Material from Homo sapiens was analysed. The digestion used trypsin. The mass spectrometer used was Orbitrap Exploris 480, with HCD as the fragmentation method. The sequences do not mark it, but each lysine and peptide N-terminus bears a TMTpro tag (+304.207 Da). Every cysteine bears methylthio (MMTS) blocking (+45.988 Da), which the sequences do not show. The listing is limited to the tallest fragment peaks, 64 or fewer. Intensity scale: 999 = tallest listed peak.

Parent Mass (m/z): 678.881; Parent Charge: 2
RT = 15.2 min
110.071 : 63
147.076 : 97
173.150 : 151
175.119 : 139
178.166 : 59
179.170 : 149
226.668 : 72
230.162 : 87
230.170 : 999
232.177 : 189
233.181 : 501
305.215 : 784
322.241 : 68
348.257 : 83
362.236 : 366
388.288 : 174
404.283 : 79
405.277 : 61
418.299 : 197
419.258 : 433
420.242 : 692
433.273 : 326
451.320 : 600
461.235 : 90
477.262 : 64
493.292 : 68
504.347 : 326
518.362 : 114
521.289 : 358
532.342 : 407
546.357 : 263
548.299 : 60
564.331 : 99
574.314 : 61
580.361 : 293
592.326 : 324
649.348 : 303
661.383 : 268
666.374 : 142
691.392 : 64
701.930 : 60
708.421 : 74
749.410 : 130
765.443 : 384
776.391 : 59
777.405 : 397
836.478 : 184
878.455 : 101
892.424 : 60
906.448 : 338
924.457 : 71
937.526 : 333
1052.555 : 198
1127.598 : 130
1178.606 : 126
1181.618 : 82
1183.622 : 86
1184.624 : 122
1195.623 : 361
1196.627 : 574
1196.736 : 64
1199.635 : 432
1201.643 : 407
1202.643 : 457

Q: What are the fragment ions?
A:
m/z 451.320: y(1)
m/z 580.361: y(2)
m/z 708.421: y(3)
m/z 765.443: y(4)
m/z 836.478: y(5)
m/z 937.526: y(6)
m/z 420.242: b(1)
m/z 521.289: b(2)
m/z 592.326: b(3)
m/z 649.348: b(4)
m/z 777.405: b(5)
m/z 906.448: b(6)
m/z 691.392: y(3)-17
m/z 574.314: b(3)-18
m/z 493.292: a(2)
m/z 564.331: a(3)
m/z 749.410: a(5)
m/z 878.455: a(6)
m/z 305.215: intact tag

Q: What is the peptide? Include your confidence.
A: DTAGQEK, high

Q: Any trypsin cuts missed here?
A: Missed cleavages: none.

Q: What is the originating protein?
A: GTP-binding nuclear protein Ran (RAN, P62826), residues 65 to 71 (other genes whose proteins hold it: 2).

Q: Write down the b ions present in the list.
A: b1, b2, b3, b4, b5 and b6.

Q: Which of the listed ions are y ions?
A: y1, y2, y3, y4, y5 and y6.